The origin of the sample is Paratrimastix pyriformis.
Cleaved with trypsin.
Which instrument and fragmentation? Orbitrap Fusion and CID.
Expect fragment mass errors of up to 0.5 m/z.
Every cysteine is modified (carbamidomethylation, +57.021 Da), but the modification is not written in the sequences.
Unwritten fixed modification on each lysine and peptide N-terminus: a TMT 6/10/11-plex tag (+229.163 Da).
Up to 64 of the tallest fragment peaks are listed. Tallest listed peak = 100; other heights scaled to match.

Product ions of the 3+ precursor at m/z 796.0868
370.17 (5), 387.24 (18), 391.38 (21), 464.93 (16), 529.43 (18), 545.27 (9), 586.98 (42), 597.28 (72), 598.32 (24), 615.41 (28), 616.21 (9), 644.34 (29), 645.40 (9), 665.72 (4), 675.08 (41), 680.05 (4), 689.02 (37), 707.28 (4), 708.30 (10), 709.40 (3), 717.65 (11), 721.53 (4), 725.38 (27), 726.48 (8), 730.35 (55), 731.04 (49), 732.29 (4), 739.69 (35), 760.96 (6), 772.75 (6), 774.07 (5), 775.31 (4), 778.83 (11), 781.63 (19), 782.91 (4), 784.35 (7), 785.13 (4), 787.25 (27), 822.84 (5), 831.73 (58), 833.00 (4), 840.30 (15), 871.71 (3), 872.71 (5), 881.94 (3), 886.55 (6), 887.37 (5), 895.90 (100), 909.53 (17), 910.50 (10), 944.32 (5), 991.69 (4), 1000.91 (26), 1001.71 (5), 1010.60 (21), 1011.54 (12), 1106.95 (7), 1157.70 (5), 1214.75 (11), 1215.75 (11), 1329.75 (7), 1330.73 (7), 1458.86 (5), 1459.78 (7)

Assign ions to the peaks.
mz,ion
387.24,y3+
597.28,y5+
725.38,y6+
909.53,y8+
1010.60,y9+
1157.70,y10+
1214.75,y11+
1329.75,y12+
1458.86,y13+
545.27,b3+
644.34,b4+
391.38,b5++
464.93,b6++
529.43,b7++
586.98,b8++
615.41,b9++
689.02,b10++
739.69,b11++
831.73,b13++
895.90,b14++
1000.91,b16++
370.17,y3-NH3+
708.30,y6-NH3+
680.05,b10-H2O++
1459.78,b11-H2O+
886.55,b14-H2O++
991.69,b16-H2O++
730.35,y13++ or b11-H2O++
598.32,y5+ isotope
645.40,b4+ isotope
709.40,y6-NH3+ isotope
726.48,y6+ isotope
1011.54,y9+ isotope
1330.73,y12+ isotope

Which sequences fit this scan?
AMLVHFEDGFTLAQPLPDR, 0.99

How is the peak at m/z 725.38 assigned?
Ion y6+ is the peak at m/z 725.38: the last 6 residues (QPLPDR), charge 1+.

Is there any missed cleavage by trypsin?
Missed cleavages: none.

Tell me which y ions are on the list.
y3, y5, y6, y8, y9, y10, y11, y12 and y13.